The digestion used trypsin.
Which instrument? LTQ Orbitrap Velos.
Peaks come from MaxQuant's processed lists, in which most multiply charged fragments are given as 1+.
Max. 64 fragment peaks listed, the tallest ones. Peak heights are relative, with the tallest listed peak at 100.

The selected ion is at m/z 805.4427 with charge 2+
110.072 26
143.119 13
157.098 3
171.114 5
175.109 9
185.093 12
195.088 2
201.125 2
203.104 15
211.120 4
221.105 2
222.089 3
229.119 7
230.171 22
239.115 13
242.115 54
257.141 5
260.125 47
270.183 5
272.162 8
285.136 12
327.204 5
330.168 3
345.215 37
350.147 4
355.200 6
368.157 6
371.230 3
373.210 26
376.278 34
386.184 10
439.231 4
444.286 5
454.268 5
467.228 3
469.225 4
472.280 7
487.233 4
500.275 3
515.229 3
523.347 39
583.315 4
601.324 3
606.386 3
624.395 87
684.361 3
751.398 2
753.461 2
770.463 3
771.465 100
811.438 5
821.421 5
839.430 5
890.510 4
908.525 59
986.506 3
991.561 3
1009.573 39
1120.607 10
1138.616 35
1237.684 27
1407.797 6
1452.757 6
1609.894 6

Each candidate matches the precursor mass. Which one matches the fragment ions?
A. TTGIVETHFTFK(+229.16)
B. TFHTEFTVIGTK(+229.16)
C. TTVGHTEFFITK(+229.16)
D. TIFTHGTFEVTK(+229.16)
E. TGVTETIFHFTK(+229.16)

(A)
Ion types: b and y; matched: 16 for A, 3 for B, 3 for C, 1 for D and 4 for E.

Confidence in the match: 0.99
Fragment assignments:
- 771.465: y4
- 624.395: y3
- 908.525: y5
- 242.115: b3-H2O
- 260.125: b3
- 1009.573: y6
- 523.347: y2
- 345.215: a4
- 1138.616: y7
- 376.278: y1
- 1237.684: y8
- 110.072: imm. H
- 373.210: b4
- 230.171: intact tag
- 203.104: b2
- 239.115: TH internal
- 143.119: GI-CO internal
- 285.136: HF internal
- 185.093: b2-H2O
- 386.184: THF internal
- 1120.607: y7-H2O
- 175.109: a2
- 272.162: TGI internal
- 472.280: b5
- 229.119: VE internal
- 368.157: ETH internal
- 1609.894: precursor
- 355.200: b4-H2O
- 1407.797: y10
- 257.141: HF-CO internal
- 454.268: b5-H2O
- 811.438: a8
- 839.430: b8
- 270.183: GIV internal
- 171.114: GI internal
- 444.286: a5
- 821.421: b8-H2O
- 350.147: ETH-H2O internal
- 211.120: TH-CO internal
- 583.315: b6-H2O
- 890.510: y5-H2O
- 487.233: THFT internal
- 991.561: y6-H2O
- 371.230: TGIV internal
- 606.386: y3-H2O
- 467.228: VETH internal
- 330.168: VET internal
- 986.506: b9
- 601.324: b6
- 515.229: ETHF internal
- 684.361: b7-H2O
- 753.461: y4-H2O
- 201.125: VE-CO internal
- 221.105: TH-H2O internal